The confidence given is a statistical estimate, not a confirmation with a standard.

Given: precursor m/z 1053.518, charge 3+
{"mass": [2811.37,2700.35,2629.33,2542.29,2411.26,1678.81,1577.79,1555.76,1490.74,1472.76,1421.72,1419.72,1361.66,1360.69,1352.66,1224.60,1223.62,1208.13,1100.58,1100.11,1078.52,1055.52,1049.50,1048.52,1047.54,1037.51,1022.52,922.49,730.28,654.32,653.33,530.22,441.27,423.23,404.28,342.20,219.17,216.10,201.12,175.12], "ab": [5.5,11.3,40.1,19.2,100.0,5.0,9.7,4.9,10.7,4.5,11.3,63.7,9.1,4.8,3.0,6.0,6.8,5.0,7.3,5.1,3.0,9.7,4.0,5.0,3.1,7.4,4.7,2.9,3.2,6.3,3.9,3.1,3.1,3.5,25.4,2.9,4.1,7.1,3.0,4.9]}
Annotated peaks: 175.12: y1 | 423.23: y3 | 1022.52: y9 | 2411.26: y22 | 2542.29: y23 | 2629.33: y24 | 2700.35: y25 | 216.10: b2 | 530.22: b5 | 2811.37: y26-NH3 | 730.28: b7-H2O | 201.12: internal VT
Peptide call: NTDQASMPDNTAAQK(+14.02)VSHLLGINVTDFTR (35%); or anything else (65%)
Neutral mass: 3157.532 Da

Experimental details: Sample source (organism): Homo sapiens. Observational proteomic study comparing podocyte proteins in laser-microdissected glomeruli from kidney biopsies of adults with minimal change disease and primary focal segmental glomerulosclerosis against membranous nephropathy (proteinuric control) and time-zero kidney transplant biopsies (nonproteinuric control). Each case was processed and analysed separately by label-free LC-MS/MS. The digesting enzyme was trypsin. Instrument | Q Exactive.